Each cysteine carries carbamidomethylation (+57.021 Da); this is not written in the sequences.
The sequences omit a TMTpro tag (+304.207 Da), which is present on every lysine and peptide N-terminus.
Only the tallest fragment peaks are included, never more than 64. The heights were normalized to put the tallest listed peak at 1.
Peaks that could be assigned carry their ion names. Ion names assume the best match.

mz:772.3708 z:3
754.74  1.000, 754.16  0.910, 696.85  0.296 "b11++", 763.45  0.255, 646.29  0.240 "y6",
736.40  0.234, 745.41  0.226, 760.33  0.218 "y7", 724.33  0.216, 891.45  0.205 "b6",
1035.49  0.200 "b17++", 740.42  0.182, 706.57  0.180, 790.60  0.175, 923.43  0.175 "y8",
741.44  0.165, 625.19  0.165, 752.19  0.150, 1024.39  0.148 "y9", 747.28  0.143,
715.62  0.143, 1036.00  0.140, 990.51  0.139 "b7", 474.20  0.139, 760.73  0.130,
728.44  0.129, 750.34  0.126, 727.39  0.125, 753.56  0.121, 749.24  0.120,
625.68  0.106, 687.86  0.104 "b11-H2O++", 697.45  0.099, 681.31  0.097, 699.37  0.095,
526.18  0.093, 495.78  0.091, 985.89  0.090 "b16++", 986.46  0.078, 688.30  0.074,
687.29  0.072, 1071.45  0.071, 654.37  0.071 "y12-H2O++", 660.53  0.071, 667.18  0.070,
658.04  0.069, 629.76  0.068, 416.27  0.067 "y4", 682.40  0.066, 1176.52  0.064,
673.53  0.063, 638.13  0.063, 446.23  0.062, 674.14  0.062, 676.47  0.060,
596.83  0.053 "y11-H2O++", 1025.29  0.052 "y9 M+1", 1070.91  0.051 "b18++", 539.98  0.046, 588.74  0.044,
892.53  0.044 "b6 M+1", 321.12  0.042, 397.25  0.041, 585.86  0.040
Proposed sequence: DDLSGVVDDATYNDDAVAR (high)
Modifications: only the fixed ones
Calculated monoisotopic mass: 2314.0886 Da
Mass error: +0.9 ppm
Explained intensity: 24%
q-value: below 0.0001
From protein: Internalin, putative (KY5_5654, A0A291QGE2)
Position in protein: 383-401
Taxon: Streptomyces formicae

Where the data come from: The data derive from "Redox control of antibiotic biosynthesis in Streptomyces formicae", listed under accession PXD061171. The sample is from Streptomyces formicae. The sample: material: whole-cell biomass; medium: SFM agar; time: 5 days growth. Protease: trypsin. For these measurements the instrument was Orbitrap Eclipse and fragmentation was done by CID. The fragment scans are low resolution (about ±0.5 m/z).